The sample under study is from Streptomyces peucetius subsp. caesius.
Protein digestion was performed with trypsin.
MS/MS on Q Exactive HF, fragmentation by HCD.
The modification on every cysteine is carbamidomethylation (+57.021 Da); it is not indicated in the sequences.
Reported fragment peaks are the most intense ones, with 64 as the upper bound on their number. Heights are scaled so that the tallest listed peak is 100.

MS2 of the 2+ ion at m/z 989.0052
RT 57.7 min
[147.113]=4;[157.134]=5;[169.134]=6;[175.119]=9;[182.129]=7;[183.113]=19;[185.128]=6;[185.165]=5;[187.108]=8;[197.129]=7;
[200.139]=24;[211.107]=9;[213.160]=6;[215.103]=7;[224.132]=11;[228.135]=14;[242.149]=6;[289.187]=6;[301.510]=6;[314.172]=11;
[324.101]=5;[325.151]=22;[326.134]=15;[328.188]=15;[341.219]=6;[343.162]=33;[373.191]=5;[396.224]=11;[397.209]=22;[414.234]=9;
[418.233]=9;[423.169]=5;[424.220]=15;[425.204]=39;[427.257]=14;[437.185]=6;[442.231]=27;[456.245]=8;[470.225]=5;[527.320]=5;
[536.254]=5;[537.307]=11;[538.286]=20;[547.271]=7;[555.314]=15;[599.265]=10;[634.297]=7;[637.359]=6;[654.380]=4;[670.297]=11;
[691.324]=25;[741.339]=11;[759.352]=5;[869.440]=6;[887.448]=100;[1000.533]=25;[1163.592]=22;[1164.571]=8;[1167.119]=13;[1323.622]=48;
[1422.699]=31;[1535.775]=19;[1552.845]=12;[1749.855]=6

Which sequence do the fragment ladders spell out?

Precursor m/z 989.0052, charge 2+, neutral mass 1975.996 Da.

y ladder from the C-terminus, baseline water + proton = 19.018:
y1 147.113: +128.095 = K
y3 289.187: +142.074 = a gap consistent with A + A
y4 418.233: +129.046 = E
y5 547.271: +129.038 = E
y6 634.297: +87.026 = S
y7 691.324: +57.027 = G
y9 887.448: +196.124 = a gap that may be P + V (this step gives no order)
y10 1000.533: +113.085 = L/I
y11 1163.592: +163.059 = Y
y12 1323.622: +160.030 = C(+57.02)
y13 1422.699: +99.077 = V
y14 1535.775: +113.076 = L/I
y16 1749.855: +214.080 = a gap that may be D + V (this step gives no order)
Difference between MH+ and the last y ion: 227.15 = a gap that may be A + R, or K + V (this step gives no order)

b-ion ladder, read starting at the N-terminus, from a single proton (1.007):
b2 228.135: +227.128 = a gap that may be A + R, or L/I + N, or Q + V (this step gives no order)
b3 343.162: +115.027 = D
b4 442.231: +99.069 = V
b5 555.314: +113.083 = L/I
b6 654.380: +99.066 = V

These singly charged ions give only part of the sequence: [227.128]DVLVCYL[196.124]GSEE[142.074]K. Read L as L or I.

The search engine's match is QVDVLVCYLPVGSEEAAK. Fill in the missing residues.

227.128 = QV (calculated 227.127)
196.124 = PV (calculated 196.121)
142.074 = AA (calculated 142.074)
The peptide's calculated mass is 1975.992 Da.

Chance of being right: 99%
Assignments: 147.113 y1, 169.134 internal PV-CO, 185.165 internal VL-CO, 187.108 internal VD-CO, 197.129 internal PV, 200.139 a2, 211.107 b2-NH3, 213.160 internal VL, 215.103 internal VD, 228.135 b2, 289.187 y3, 314.172 internal VDV, 324.101 internal CY, 325.151 b3-H2O, 326.134 b3-NH3, 328.188 internal DVL, 343.162 b3, 373.191 internal LVC, 414.234 a4, 418.233 y4, 423.169 internal VCY, 424.220 b4-H2O, 425.204 b4-NH3, 427.257 internal VDVL, 437.185 internal CYL, 442.231 b4, 470.225 internal PVGSE, 527.320 a5, 536.254 internal LVCY, 537.307 b5-H2O, 538.286 b5-NH3, 547.271 y5, 555.314 b5, 599.265 internal PVGSEE, 634.297 y6, 637.359 b6-NH3, 654.380 b6, 691.324 y7, 869.440 y9-H2O, 887.448 y9, 1000.533 y10, 1163.592 y11, 1323.622 y12, 1422.699 y13, 1535.775 y14, 1749.855 y16